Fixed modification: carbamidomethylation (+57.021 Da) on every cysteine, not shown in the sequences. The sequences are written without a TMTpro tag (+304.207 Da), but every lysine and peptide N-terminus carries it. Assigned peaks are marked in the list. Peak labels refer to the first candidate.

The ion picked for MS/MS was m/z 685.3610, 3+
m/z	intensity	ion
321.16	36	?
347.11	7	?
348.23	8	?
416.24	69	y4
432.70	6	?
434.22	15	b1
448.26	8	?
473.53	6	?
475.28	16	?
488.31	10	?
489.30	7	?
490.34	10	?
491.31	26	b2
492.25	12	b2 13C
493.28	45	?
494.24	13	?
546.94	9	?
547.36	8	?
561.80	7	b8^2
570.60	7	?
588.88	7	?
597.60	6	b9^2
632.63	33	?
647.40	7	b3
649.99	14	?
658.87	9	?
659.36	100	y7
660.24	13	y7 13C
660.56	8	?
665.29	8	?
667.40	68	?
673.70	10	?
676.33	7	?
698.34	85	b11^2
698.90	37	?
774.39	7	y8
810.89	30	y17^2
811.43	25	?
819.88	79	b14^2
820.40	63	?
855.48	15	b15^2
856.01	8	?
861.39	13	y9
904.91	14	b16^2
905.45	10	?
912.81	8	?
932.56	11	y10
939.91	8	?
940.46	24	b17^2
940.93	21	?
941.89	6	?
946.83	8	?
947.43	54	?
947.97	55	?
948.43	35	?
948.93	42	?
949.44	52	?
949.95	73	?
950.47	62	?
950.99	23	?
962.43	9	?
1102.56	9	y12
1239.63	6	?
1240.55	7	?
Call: EGRPHAGLASDGADAVAR
P(correct): 99%
PTMs: only the fixed ones
Monoisotopic mass: 2053.0626 Da
Matched intensity: 36%
Cleavages seen: 12 of 17
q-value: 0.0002
From protein: non-specific serine/threonine protein kinase (KY5_2389c, A0A291Q7F2)
Position in protein: 266-283
Species: Streptomyces formicae
Measured neutral mass: 2053.061 Da

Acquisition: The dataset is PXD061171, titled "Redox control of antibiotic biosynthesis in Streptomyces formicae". Sample origin: Streptomyces formicae. The sample: material: whole-cell biomass; medium: SFM agar; time: 5 days growth. Enzymatic digestion was performed using trypsin. Mass spectrometer Orbitrap Eclipse, fragmentation CID. Low-resolution MS/MS; allow 0.5 m/z on fragment masses.